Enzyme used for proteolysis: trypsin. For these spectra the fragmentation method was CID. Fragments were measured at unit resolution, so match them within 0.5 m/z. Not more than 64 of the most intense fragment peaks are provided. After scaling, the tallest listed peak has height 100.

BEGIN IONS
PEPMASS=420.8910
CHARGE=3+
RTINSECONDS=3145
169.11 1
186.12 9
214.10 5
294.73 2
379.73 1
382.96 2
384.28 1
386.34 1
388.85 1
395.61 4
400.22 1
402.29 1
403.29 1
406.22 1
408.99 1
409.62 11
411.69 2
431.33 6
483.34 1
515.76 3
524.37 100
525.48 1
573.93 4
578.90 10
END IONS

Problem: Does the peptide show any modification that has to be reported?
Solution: Modifications to report: none.

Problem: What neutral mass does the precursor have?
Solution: That works out to 1259.651 Da: (m/z − 1.00728) × 3.

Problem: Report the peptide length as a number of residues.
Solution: Peptide length = 11 residues.

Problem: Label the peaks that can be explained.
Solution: 395.61 y7(2+), 431.33 y8(2+), 524.37 y9(2+), 573.93 y10(2+), 214.10 b2, 186.12 a2

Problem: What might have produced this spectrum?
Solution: NVWASDIEAKK (0.99)

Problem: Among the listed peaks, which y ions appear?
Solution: y7, y8, y9 and y10.

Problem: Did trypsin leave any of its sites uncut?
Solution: Yes, 1; the enzyme did not cut after K10.

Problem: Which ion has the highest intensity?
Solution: The peak at m/z 524.37 belongs to y9(2+), i.e. the last 9 residues (WASDIEAKK), charge 2+.

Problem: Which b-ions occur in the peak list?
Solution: b2.